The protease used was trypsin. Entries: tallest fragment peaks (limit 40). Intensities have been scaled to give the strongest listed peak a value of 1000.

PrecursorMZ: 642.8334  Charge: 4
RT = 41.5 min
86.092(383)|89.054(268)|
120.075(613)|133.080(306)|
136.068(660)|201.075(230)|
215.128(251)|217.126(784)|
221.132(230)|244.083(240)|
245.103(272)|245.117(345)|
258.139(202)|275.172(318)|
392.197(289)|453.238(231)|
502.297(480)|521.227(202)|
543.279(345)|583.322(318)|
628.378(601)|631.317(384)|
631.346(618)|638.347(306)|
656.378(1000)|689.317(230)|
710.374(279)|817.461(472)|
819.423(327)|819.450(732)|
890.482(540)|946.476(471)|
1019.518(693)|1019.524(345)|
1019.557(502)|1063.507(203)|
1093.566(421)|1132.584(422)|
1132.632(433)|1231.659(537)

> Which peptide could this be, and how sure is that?
#1 LRESGIYAEIVPFFESVENIQK (prob. 99%)

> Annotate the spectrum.
y2+ 275.172
int(PFF) 392.197
y4+ 502.297
b5+ 543.279
a6+ 628.378
y5+ 631.346
p-H2O++++ 638.347
b6+ 656.378
y12-NH3++ 710.374
b7+ 819.423
b8+ 890.482
y8+ 946.476
b9+ 1019.518
y9+ 1093.566
b10+ 1132.584
b11+ 1231.659

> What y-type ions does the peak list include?
y2, y4, y5, y8 and y9.

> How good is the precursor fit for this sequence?
The theoretical m/z is 642.8391, which gives an error of -8.8 ppm.

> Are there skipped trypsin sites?
1: after R2.